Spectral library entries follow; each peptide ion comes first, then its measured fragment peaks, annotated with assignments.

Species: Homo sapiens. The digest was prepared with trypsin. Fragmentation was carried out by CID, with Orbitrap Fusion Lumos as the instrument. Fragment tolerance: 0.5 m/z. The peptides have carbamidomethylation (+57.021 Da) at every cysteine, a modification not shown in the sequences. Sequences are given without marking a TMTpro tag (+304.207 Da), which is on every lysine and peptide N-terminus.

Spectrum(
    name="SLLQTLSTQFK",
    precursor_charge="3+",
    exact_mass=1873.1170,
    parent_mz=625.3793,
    ms2=[(281.24, 16), (317.25, 29), (354.71, 30), (363.59, 15), (401.40, 19), (402.36, 21), (414.33, 38, "y4++"), (415.29, 42, "b5-H2O++"), (424.32, 62, "b5++"), (439.91, 24), (450.34, 38), (451.48, 519, "y1"), (457.76, 43, "y5++"), (471.84, 280, "b6-H2O++"), (472.52, 33), (480.21, 18), (480.89, 316, "b6++"), (515.40, 88, "b7-H2O++"), (516.23, 11), (523.76, 12), (524.39, 176, "b7++"), (531.27, 13), (543.87, 18), (550.84, 26), (556.90, 108), (559.85, 12), (565.32, 18), (565.93, 359, "b8-H2O++"), (566.88, 13), (574.72, 39), (580.53, 25), (589.90, 13), (595.58, 11), (597.26, 43), (598.42, 704, "y2"), (604.08, 24), (605.05, 14), (607.55, 102), (611.79, 17), (613.41, 999), (614.39, 33), (615.20, 21), (616.47, 49), (618.31, 19), (619.36, 39), (630.00, 30, "b9-H2O++"), (638.94, 101, "b9++"), (694.65, 13), (698.27, 14), (703.42, 27, "b10-H2O++"), (712.48, 907, "b10++"), (726.42, 78, "y3"), (727.48, 12, "y3 13C"), (746.39, 30, "b4"), (827.45, 31, "y4"), (829.44, 14), (847.35, 39, "b5"), (848.40, 21, "b5 13C"), (849.63, 18), (878.40, 14), (914.48, 44, "y5"), (960.72, 125, "b6"), (1047.73, 27, "b7"), (1148.68, 20, "b8")]
)
Est. probability: 0.99

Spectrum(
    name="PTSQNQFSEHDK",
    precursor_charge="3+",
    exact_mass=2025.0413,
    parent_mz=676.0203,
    ms2=[(352.22, 274, "y3++"), (352.85, 72), (388.43, 89), (416.66, 93), (451.34, 506, "y1"), (452.34, 145, "y1 13C"), (453.42, 106), (460.38, 154, "y5++"), (480.86, 165, "b6++"), (503.46, 114, "b2"), (533.96, 146, "y6++"), (554.49, 189, "b7++"), (566.36, 622, "y2"), (567.31, 90, "y2 13C"), (583.28, 86), (584.27, 139), (585.35, 135), (589.20, 122), (590.34, 94), (640.08, 110), (644.23, 267), (653.76, 80), (654.96, 72), (656.22, 81), (657.91, 224), (661.12, 70), (664.40, 270), (666.86, 394), (667.74, 200), (670.12, 999, "prec-H2O+++"), (703.41, 407, "y3"), (717.13, 210), (718.59, 171), (730.99, 233, "b10++"), (766.33, 134), (767.45, 151), (768.49, 99), (788.52, 501, "b11++"), (797.57, 95), (832.43, 116, "y4 or b5"), (861.47, 89), (898.66, 333), (899.62, 167), (900.39, 142), (919.43, 291, "y5"), (924.67, 120), (927.19, 86), (933.25, 568), (934.09, 481), (934.85, 328), (935.71, 867), (936.61, 570), (960.56, 203, "b6"), (1066.51, 77, "y6"), (1107.50, 84, "b7"), (1189.63, 134), (1190.70, 286), (1191.71, 68), (1192.52, 110), (1193.64, 206), (1194.73, 212, "y7 or b8"), (1195.73, 160), (1196.61, 136), (1323.68, 159, "b9")]
)
Est. probability: 0.99